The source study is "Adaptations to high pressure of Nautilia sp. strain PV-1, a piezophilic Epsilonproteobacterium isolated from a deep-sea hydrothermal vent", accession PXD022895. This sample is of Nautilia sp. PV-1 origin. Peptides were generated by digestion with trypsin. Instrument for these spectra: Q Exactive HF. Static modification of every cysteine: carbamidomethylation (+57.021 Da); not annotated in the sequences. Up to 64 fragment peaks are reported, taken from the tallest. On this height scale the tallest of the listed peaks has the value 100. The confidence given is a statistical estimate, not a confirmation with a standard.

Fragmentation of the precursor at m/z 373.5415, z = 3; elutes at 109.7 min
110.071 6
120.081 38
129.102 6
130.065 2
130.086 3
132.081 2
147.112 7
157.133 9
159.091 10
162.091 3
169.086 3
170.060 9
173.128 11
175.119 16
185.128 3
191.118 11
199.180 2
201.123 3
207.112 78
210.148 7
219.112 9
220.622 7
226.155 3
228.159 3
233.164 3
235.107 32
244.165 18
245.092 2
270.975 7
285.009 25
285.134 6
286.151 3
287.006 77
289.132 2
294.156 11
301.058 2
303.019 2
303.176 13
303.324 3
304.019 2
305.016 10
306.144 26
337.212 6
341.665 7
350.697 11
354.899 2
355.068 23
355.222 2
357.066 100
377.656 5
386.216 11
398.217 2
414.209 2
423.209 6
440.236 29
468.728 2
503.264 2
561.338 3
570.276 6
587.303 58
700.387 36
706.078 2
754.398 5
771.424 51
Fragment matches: 175.119 (y1 +R); 303.176 (y2 +Q); 440.236 (y3 +H); 220.622 (y3^2); 587.303 (y4 +F); 294.156 (y4^2); 700.387 (y5 +L); 350.697 (y5^2); 771.424 (y6 +A); 386.216 (y6^2); 503.264 (y8^2 +SF); 201.123 (b2 +IS); 286.151 (y2-17); 423.209 (y3-17); 570.276 (y4-17); 754.398 (y6-17); 173.128 (a2); 306.144 (internal SFA); 398.217 (internal LFH); 110.071 (immonium H); 120.081 (immonium F)
Call: ISFALFHQR
Estimated confidence: 0.99
Alternatives: none in contention
Calculated monoisotopic mass: 1117.6033 Da | Error: -0.5 ppm | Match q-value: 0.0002 | Source protein: glutamate synthase (NADPH) (NAMH_1569, B9L6G9) | Observed mass: 1117.603 Da